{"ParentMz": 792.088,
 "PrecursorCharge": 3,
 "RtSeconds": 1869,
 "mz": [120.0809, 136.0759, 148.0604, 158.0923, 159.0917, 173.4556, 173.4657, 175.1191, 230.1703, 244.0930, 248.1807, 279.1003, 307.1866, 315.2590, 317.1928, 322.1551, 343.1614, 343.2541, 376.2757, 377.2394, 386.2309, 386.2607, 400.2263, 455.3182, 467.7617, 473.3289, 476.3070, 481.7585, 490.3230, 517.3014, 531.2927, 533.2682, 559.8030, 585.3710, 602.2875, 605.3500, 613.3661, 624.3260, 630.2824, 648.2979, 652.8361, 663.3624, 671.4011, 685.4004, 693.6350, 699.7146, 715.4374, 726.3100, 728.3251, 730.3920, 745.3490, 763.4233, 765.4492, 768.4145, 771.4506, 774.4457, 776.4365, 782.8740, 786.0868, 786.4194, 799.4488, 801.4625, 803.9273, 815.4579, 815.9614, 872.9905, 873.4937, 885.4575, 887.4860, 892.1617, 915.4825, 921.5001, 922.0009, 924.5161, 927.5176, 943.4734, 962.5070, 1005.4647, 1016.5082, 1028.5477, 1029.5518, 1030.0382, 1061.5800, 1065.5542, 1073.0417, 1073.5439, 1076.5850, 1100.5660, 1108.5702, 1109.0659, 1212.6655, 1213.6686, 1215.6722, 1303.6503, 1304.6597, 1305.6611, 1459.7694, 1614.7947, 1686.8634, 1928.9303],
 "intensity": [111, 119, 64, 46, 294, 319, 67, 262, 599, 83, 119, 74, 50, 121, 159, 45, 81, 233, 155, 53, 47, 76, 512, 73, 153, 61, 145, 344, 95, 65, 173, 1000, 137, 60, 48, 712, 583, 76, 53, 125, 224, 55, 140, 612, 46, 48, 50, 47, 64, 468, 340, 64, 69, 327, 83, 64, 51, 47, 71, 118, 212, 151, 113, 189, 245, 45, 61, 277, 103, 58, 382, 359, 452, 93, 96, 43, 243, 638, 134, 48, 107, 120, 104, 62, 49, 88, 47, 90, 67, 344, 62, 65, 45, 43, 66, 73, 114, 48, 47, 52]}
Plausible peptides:
1. (+229.16)-LFDYFPK(+229.16)PYPN(+0.98)SEAAR, probability 99%
Mods: a TMT 6/10/11-plex tag on the N-terminus, a TMT 6/10/11-plex tag on K7 and deamidation on N11
Elemental formula: C107[13C]8H166N22[15N]2O30
Calculated monoisotopic mass: 2373.2411 Da
Intensity explained: 56%
Backbone bonds with an ion: 11 of 15
Protein: Cytochrome c1, heme protein, mitochondrial (CYC1, P08574)
Residues: 171-186
Precursor neutral mass: 2373.242 Da
Order not shown by the fragments: P6-K7, P8-Y9, S12-E13
Peak annotations: 120.08 -> Imm-F, 136.08 -> Imm-Y, 158.09 -> y1-NH3, 175.12 -> y1, 230.17 -> whole tag, 279.10 -> int DY, 315.26 -> a1, 317.19 -> y3, 343.25 -> b1, 455.32 -> int PK(+229.16), 490.32 -> b2, 533.27 -> y5, 605.35 -> b3, 630.28 -> y6-H2O, 648.30 -> y6, 685.40 -> b7^2, 715.44 -> int PK(+229.16)PY, 728.33 -> y7-NH3, 730.39 -> y11^2, 745.35 -> y7, 765.45 -> int YFPK(+229.16), 768.41 -> b4, 786.09 -> prec-H2O^3, 786.42 -> prec-NH3^3, 803.93 -> y12^2, 815.46 -> b9^2, 815.96 -> b9^2 M+1, 885.46 -> y13^2, 887.49 -> a5, 915.48 -> b5, 921.50 -> b11^2, 922.00 -> b11^2 M+1, 927.52 -> int PK(+229.16)PYPN(+0.98), 1005.46 -> y9, 1016.51 -> y15^2, 1100.57 -> b15^2, 1459.77 -> y11

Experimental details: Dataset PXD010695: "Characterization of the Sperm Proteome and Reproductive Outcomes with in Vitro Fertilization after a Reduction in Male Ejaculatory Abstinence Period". The sample was obtained from Homo sapiens. Sperm proteins digested with trypsin; label-free LC-MS/MS proteomics and analysis of lysine modifications (trimethyl, butyryl, propionyl, malonyl). Experimental condition: material: sperm from semen; clinical group: normal. The enzyme used for digestion was trypsin. Measured on Orbitrap Fusion (HCD).